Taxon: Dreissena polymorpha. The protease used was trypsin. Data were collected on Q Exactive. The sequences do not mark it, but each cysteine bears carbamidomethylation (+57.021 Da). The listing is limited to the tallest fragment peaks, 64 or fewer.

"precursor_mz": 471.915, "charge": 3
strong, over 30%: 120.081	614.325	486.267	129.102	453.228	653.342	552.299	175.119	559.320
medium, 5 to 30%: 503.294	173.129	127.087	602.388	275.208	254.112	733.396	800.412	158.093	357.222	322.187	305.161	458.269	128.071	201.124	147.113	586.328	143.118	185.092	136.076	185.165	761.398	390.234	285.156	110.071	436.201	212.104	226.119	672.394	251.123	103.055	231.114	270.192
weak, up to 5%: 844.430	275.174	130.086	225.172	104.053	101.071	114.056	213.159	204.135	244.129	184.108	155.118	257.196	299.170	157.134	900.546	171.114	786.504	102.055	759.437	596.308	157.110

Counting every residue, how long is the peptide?
11 residues long.

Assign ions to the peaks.
120.08 -> imm. F; 614.33 -> b5; 486.27 -> b4; 453.23 -> y3; 653.34 -> y5; 552.30 -> y4; 175.12 -> y1; 173.13 -> internal-IS-CO; 127.09 -> b2-NH3++; 733.40 -> a6; 800.41 -> y6; 158.09 -> y1-NH3; 357.22 -> b3; 322.19 -> y2; 305.16 -> y2-NH3; 458.27 -> a4; 201.12 -> internal-IS; 586.33 -> a5; 761.40 -> b6; 436.20 -> y3-NH3; 231.11 -> internal-VM; 270.19 -> b2; 844.43 -> b7-H2O; 104.05 -> imm. M; 101.07 -> imm. Q; 102.06 -> imm. E; 157.11 -> y1-H2O

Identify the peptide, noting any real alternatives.
RISEQFTVMFR (99%)

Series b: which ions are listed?
b2, b3, b4, b5 and b6.

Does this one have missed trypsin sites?
Cleavage was missed after R1, for a total of 1.